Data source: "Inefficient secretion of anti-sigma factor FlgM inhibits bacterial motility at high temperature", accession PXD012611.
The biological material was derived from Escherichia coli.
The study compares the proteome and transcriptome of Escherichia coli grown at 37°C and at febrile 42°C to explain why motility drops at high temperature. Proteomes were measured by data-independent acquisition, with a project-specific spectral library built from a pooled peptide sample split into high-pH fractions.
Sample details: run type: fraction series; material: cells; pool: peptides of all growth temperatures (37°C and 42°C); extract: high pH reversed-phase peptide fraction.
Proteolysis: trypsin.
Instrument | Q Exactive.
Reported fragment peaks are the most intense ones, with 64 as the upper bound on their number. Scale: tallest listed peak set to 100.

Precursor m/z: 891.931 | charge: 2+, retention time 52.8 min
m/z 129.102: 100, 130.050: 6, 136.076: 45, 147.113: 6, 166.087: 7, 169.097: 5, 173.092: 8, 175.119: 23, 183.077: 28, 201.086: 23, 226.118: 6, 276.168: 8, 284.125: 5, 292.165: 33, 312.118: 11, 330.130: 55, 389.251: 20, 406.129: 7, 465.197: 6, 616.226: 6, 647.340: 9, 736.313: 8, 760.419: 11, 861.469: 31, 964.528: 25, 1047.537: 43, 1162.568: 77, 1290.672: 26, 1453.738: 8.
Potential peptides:
* EAEYKDWTIEQ(+0.98)ITR (confidence 0.98)
Modified residues: deamidation on Q11; Formula: C79H119N19O28; Theoretical neutral mass: 1781.8472 Da; Bond coverage: 11 of 13; From protein: Tryptophanase (tnaA, Q8XB34); Neutral mass: 1781.847 Da
Fragment ions:
m/z 129.102: 100 = ?, 130.050: 6 = ?, 136.076: 45 = immonium Y, 147.113: 6 = ?, 166.087: 7 = ?, 169.097: 5 = ?, 173.092: 8 = a(2)+, 175.119: 23 = y(1)+, 183.077: 28 = b(2)-H2O+, 201.086: 23 = b(2)+, 226.118: 6 = ?, 276.168: 8 = y(2)+, 284.125: 5 = ?, 292.165: 33 = YK internal, 312.118: 11 = b(3)-H2O+, 330.130: 55 = b(3)+, 389.251: 20 = y(3)+, 406.129: 7 = ?, 465.197: 6 = ?, 616.226: 6 = ?, 647.340: 9 = y(5)+, 736.313: 8 = b(6)+, 760.419: 11 = y(6)+, 861.469: 31 = y(7)+, 964.528: 25 = ?, 1047.537: 43 = y(8)+, 1162.568: 77 = y(9)+, 1290.672: 26 = y(10)+, 1453.738: 8 = y(11)+.